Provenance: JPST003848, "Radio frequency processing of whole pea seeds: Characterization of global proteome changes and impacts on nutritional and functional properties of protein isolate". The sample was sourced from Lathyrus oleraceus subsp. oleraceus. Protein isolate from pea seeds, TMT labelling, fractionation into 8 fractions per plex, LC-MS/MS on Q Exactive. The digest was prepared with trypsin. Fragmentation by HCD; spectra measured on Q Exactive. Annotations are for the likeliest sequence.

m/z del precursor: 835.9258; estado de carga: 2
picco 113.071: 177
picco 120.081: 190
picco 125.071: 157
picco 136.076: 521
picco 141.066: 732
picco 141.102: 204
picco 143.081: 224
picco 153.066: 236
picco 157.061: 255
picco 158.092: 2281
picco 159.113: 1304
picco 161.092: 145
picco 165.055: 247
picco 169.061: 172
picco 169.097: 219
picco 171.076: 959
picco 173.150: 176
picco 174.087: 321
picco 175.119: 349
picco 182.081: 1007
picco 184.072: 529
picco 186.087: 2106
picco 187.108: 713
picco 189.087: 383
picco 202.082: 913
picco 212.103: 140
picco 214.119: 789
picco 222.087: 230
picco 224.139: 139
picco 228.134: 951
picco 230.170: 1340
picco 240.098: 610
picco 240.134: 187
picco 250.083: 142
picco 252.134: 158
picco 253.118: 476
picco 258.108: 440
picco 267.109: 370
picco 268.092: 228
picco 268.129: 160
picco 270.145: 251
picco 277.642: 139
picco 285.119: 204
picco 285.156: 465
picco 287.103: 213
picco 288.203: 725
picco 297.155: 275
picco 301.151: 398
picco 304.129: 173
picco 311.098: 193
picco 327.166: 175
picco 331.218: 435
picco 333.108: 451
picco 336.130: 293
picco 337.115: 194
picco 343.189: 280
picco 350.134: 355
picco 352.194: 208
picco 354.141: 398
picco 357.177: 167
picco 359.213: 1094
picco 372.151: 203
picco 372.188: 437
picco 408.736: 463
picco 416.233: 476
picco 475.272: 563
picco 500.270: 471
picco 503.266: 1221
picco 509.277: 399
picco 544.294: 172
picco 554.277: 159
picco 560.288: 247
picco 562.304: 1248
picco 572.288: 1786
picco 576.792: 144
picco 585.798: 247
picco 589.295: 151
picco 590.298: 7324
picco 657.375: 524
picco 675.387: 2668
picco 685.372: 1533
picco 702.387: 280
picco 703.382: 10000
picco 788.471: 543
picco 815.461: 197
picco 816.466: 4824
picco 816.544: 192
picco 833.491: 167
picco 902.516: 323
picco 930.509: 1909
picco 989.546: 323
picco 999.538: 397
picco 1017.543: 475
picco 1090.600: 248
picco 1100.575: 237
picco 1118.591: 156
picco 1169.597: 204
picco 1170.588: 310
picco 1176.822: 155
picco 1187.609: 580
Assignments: 182.08 [y1+ +Y], 253.12 [y2+ +A], 359.21 [b1+ +(tmt)-E], 416.23 [b2+ +G], 503.27 [b3+ +S], 590.30 [b4+ +S], 703.38 [b5+ +I], 816.47 [b6+ +I], 930.51 [b7+ +N], 1017.54 [b8+ +S], 1118.59 [b9+ +T], 350.13 [y3-NH3+], 572.29 [b4-H2O+], 685.37 [b5-H2O+], 999.54 [b8-H2O+], 1100.58 [b9-H2O+], 1187.61 [b10-H2O+], 331.22 [a1+], 475.27 [a3+], 562.30 [a4+], 675.39 [a5+], 788.47 [a6+], 902.52 [a7+], 989.55 [a8+], 1090.60 [a9+], 158.09 [internal NA-CO], 159.11 [internal SV-CO], 161.09 [internal ST-CO], 169.10 [internal SV-H2O], 171.08 [internal ST-H2O], 174.09 [internal NS-CO], 184.07 [internal NS-H2O], 186.09 [internal NA], 187.11 [internal SV], 189.09 [internal ST], 202.08 [internal NS], 214.12 [internal VN], 228.13 [internal IN], 285.16 [internal VNA], 301.15 [internal SVN], 372.19 [internal SVNA], 136.08 [immonium Y], 230.17 [cleaved tag]
Peptide: (tmt)-EGSSIINSTSVNAY - very high, 99%
Formula: C68[13C]4H116N17[15N]O27 | Backbone bonds with an ion: 11 of 13 | Taxon: Pisum sativum | Measured neutral mass: 1669.837 Da